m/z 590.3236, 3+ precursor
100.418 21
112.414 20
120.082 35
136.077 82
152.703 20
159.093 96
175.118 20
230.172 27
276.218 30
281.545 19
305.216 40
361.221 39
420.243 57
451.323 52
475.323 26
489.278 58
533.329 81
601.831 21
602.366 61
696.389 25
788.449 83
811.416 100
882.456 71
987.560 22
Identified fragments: immonium Y = 136.08 | immonium W = 159.09 | y_1 = 175.12 | cleaved tag = 305.22 | y_3 = 361.22 | b_1 = 420.24 | y_4 = 489.28 | b_2 = 533.33 | y_5 = 602.37 | b_3 = 696.39 | y_6 = 788.45 | b_4 = 811.42 | b_5 = 882.46
Peptide call: [TMTpro]-DLYDAVWIQVSR
Estimated confidence: very high, 99%
Not ruled out: -
Monoisotopic mass: 1767.9480 Da | Intensity explained: 73% | Cleavages seen: 10 of 11 | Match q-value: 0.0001 | Protein: Ubiquitin carboxyl-terminal hydrolase 32 (Usp32, F8VPZ3) | Location: 1117-1128 | Order not fixed by the main ion series: V10-S11

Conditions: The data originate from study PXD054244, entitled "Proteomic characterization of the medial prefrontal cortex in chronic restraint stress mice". Taxonomy: Mus musculus. Conditions of this sample: material: medial prefrontal cortex. The proteins underwent trypsin digestion. Tandem mass spectra were obtained on Orbitrap Fusion Lumos.